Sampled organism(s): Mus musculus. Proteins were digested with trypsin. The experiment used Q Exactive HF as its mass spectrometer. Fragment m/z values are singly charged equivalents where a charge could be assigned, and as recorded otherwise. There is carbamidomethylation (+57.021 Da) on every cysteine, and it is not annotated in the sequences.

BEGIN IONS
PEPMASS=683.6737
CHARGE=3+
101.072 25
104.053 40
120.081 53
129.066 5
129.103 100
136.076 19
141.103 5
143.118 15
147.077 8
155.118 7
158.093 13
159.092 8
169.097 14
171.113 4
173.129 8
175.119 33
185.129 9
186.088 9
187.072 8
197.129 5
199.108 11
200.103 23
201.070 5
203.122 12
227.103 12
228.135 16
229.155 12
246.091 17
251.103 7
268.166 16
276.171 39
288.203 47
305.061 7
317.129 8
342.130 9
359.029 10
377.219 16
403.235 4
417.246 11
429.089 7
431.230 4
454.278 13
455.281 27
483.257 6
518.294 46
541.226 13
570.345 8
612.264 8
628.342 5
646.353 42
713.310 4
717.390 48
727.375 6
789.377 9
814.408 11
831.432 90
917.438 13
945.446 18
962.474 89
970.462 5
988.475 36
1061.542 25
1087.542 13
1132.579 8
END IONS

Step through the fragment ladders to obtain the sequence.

A neutral mass of 2047.999 Da follows from the precursor at m/z 683.6737 with charge 3+.

Beginning at water plus a proton (19.018), read the y ions from the C-terminus:
y1 175.119: +156.101 = R
y2 288.203: +113.084 = L/I
y3 417.246: +129.043 = E
y4 518.294: +101.048 = T
y5 646.353: +128.059 = Q
y6 717.390: +71.037 = A
y7 831.432: +114.042 = N
y8 962.474: +131.042 = M
y9 1061.542: +99.068 = V
y10 1132.579: +71.037 = A
What remains between the final y ion and the whole peptide (MH+)? 916.43 = a stretch of undetermined residues

Series: b; read from: N-terminus; start: a proton (1.007):
b2 276.171: +275.164 = tentatively F + K, order unknown
b3 377.219: +101.048 = T
b ion 789.377: +412.158 = a stretch of undetermined residues
b ion 917.438: +128.061 = Q
b ion 988.475: +71.037 = A
b ion 1087.542: +99.067 = V

Putting the steps together: [gap 275.164]T[gap 412.158]QAVMNAQTELR. This is not a full sequence. Any L could be I.

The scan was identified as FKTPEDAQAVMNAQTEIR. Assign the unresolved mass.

275.164 = FK (calculated 275.163)
412.158 = PEDA (calculated 412.159)
The whole peptide comes to 2048.000 Da, against 2047.999 measured.

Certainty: near certain, 99%
Interpreted peaks:
175.119	y1
288.203	y2
417.246	y3
518.294	y4
646.353	y5
717.390	y6
831.432	y7
962.474	y8
1061.542	y9
1132.579	y10
276.171	b2
377.219	b3
789.377	b7
917.438	b8
988.475	b9
1087.542	b10
158.093	y1-NH3
628.342	y5-H2O
814.408	y7-NH3
945.446	y8-NH3
970.462	b9-H2O
143.118	internal AV-CO
171.113	internal AV
186.088	internal NA
187.072	internal DA
199.108	internal TP
200.103	internal AQ
227.103	internal PE
246.091	internal MN
317.129	internal MNA
342.130	internal PED
541.226	internal PEDAQ
612.264	internal PEDAQA
101.072	imm Q
104.053	imm M
120.081	imm F